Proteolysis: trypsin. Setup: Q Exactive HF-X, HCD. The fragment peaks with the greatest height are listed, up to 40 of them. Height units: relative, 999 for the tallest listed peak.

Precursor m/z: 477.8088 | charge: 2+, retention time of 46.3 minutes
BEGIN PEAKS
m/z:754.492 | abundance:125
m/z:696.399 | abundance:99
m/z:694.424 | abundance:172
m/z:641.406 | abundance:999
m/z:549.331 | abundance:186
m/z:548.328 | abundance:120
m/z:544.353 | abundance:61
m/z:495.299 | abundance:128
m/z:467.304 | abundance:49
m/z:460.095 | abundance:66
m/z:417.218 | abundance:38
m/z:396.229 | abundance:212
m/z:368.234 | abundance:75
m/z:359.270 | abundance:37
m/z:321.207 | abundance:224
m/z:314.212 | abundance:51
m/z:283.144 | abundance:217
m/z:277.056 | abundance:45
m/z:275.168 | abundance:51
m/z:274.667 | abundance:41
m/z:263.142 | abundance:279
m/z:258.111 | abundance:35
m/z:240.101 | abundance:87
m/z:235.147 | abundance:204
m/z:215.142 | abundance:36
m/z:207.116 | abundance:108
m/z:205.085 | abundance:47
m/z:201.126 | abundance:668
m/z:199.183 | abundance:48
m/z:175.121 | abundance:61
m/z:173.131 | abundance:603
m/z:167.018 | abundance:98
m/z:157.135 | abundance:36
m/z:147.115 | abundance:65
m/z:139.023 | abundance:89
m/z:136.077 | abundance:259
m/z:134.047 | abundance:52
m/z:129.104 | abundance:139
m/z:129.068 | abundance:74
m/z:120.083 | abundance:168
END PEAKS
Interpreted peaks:
m/z 129.10: y1-H2O
m/z 147.12: y1
m/z 173.13: a2
m/z 201.13: b2
m/z 283.14: int. PGQ
m/z 314.21: b3
m/z 321.21: y6++
m/z 359.27: y3
m/z 396.23: int. IPGQ
m/z 495.30: int. PGQIV
m/z 544.35: y5
m/z 641.41: y6
m/z 754.49: y7
Matches:
  SLIPGQIVK - 99%
Elemental formula: C44H79N11O12 | Error: +12.6 ppm | Matched intensity: 57% | Cleavages seen: 5 of 8 | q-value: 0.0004 | Order not shown by the fragments: S1-L2, G5-Q6, I7-V8